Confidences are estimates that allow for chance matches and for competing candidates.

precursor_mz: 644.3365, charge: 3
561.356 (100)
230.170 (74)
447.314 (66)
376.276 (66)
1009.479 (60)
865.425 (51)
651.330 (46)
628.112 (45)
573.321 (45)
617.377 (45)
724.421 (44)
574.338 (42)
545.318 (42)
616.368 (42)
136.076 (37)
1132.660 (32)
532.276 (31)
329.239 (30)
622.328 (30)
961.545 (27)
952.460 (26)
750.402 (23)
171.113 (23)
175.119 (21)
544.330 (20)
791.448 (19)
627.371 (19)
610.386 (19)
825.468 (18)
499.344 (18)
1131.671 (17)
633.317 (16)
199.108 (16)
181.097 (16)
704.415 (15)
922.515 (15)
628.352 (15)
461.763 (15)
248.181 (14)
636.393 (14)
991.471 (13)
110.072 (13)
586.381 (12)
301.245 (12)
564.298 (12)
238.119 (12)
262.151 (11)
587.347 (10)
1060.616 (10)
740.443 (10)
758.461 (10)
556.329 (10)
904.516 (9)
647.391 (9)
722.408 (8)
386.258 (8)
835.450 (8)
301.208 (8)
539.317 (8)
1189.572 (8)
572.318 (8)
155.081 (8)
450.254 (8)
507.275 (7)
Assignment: (+229.16)-GYGGSVDSGPTYNAK(+229.16) 0.99
PTMs: a TMT 6/10/11-plex tag on the N-terminus and a TMT 6/10/11-plex tag on K15
Mass error: +2.0 ppm
Explained intensity: 52%
Source protein: ADAM metallopeptidase domain 9 (Adam9, A0ABK0LPS1)
Protein's organism: Rattus norvegicus
Neutral mass: 1929.988 Da
Assignments: 136.076: imm. Y, 155.081: internal GP, 171.113: internal PT-CO, 181.097: internal PT-H2O, 199.108: internal PT, 230.170: tag ion, 376.276: y1, 447.314: y2, 450.254: b2, 461.763: y6(2+), 507.275: b3, 544.330: y3-NH3, 561.356: y3, 564.298: b4, 633.317: b5-H2O, 651.330: b5, 722.408: a6, 724.421: y4, 750.402: b6, 825.468: y5, 865.425: b7, 904.516: y6-H2O, 922.515: y6, 952.460: b8, 991.471: b9-H2O, 1009.479: b9, 1189.572: b11-H2O

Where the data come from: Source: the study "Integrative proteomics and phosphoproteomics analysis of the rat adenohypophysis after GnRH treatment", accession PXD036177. Sampled organism(s): Rattus norvegicus. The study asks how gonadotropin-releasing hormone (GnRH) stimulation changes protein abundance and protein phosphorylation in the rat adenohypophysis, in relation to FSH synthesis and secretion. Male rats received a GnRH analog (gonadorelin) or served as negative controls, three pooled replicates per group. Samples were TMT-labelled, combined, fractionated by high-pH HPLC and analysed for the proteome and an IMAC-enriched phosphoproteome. The sample was digested using trypsin. Measured on Q Exactive HF (HCD).